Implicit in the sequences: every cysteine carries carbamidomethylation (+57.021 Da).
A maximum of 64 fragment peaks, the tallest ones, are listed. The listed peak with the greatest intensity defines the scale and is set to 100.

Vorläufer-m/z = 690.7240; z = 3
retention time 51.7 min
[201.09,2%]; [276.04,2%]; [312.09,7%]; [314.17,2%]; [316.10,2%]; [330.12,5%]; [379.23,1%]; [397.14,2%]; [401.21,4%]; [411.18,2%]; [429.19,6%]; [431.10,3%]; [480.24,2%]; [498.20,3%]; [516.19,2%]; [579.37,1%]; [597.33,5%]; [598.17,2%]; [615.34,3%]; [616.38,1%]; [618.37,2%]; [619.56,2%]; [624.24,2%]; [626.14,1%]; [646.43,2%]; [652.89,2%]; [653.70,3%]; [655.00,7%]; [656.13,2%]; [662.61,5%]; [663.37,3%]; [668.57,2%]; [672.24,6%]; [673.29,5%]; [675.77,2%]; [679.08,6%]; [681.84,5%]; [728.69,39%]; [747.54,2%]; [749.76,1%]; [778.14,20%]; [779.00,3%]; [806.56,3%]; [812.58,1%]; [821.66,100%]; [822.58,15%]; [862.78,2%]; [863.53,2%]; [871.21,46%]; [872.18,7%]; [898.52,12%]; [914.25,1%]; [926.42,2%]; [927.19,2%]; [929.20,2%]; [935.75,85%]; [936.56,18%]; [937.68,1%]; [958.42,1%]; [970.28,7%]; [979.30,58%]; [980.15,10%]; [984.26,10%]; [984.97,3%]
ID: ISEVSVFDAYVLPKLYVK (0.99)
Molecular formula: C100H156N20O27 | Cleavages seen: 8 of 17 | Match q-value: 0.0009 | Measured neutral mass: 2069.150 Da | Order not fixed by the main ion series: D8-L12, P13-K18
Identified fragments:
b3-H2O 312.09
b3 330.12
a4 401.21
b4 429.19
b5-H2O 498.20
b6 615.34
y11++ 655.00
b12++ 662.61
y12++ 728.69
y6 747.54
y13++ 778.14
y14++ 821.66
y15++ 871.21
y16++ 935.75
y17++ 979.30

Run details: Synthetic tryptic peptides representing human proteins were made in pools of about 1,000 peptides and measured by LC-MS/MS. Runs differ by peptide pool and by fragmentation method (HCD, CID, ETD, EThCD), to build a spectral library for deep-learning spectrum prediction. Sample details: run type: standard; material: synthetic tryptic peptide pool. For these measurements the instrument was Orbitrap Fusion ETD and fragmentation was done by CID. Fragment masses are of low resolution, good to about 0.5 m/z. Sample: chemically synthesised peptides.